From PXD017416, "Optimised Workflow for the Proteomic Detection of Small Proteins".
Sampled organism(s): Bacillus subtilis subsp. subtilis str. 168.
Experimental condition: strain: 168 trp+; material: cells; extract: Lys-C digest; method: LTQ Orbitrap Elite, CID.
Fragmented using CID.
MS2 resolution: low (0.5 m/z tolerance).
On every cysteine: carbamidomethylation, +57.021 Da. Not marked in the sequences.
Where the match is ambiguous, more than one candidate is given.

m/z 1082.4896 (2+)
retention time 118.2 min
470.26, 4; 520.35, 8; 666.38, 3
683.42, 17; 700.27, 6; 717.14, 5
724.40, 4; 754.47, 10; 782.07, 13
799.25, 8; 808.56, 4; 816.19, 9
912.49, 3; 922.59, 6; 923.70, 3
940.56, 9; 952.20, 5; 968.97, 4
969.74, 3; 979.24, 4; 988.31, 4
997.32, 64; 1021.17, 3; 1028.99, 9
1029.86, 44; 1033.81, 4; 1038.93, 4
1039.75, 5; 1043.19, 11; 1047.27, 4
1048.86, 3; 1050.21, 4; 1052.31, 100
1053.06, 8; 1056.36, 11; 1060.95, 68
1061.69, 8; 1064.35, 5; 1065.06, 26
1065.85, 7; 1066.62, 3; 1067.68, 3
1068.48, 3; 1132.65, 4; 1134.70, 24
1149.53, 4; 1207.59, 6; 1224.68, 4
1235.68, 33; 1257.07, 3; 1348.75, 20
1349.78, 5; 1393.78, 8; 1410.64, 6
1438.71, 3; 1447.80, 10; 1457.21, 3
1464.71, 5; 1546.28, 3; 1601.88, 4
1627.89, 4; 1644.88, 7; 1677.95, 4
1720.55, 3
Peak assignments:
* 520.35 = y6
* 683.42 = y7 +Y
* 754.47 = y8 +A
* 940.56 = y9 +W
* 1134.70 = y11 +HG
* 1235.68 = y12 +T
* 1348.75 = y13 +L
* 1447.80 = y14 +V
* 724.40 = y14^2+
* 782.07 = y15^2+ +D
* 1677.95 = y16 +D
* 997.32 = y18^2+ +WE
* 1224.68 = b10
* 1410.64 = b11 +W
* 1644.88 = b13 +AY
* 666.38 = y7-NH3
* 922.59 = y9-H2O
* 470.26 = b3-NH3
* 700.27 = b5-NH3
* 799.25 = b6-NH3
* 912.49 = b7-NH3
* 1149.53 = b9-H2O
* 1207.59 = b10-NH3
* 1393.78 = b11-NH3
* 1464.71 = b12-NH3
* 1627.89 = b13-NH3
* 923.70 = y9-H2O isotope
* 1349.78 = y13 isotope
First choice: [+43.0058]-QWEDDVLTHGWAYGTGGTK, 50%; or anything else, 50%
Observed mass: 2162.965 Da